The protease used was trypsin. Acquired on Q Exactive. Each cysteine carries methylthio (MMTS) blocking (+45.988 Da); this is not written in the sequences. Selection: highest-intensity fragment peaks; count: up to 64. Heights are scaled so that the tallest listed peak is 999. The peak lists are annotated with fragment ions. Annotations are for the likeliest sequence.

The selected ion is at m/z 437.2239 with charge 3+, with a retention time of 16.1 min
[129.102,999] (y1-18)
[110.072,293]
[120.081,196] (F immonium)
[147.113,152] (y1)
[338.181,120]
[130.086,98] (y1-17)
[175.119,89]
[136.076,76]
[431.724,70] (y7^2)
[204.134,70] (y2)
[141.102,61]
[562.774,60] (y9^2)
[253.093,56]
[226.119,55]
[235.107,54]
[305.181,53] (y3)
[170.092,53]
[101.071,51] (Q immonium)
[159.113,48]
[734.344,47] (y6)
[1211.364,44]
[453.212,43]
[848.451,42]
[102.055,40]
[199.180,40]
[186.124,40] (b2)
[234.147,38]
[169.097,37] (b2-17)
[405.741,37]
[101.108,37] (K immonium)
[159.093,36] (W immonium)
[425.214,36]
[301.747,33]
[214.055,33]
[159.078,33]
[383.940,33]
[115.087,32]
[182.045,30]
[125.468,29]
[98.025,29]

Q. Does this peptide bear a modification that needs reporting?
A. No modifications to list.

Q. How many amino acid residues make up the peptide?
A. 11 residues.

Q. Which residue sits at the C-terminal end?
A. Lysine, symbol K.

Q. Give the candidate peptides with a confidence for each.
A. GKFDKDWQTGK (firm, 99%)